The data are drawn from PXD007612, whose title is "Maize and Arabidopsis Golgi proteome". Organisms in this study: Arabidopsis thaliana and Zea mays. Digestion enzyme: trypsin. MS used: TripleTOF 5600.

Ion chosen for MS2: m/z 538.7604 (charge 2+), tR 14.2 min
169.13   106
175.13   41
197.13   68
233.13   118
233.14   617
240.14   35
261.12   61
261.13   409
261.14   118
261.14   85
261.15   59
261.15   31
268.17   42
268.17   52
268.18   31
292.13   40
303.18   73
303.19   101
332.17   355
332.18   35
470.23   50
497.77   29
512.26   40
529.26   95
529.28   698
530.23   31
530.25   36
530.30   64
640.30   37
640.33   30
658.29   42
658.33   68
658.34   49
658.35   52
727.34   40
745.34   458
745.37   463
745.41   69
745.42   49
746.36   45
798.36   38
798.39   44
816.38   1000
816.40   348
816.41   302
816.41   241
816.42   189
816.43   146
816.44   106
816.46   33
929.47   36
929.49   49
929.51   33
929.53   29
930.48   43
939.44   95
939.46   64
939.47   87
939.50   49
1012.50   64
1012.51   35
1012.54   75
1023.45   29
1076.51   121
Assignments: 175.13: y1, 303.18: y2, 529.28: y4, 658.33: y5, 745.34: y6, 816.38: y7, 929.47: y8, 261.13: b2, 332.17: b3, 512.26: y4-NH3, 640.30: y5-H2O, 727.34: y6-H2O, 798.36: y7-H2O, 197.13: b2-CH4SO, 268.17: b3-CH4SO, 530.23: b5-H2O, 233.14: a2, 530.25: precursor-NH3(2+), 1076.51: precursor
Candidates:
- M(ox)LASEPEQR: 0.99
PTMs: oxidation on M1
Backbone bonds with an ion: 7 of 8
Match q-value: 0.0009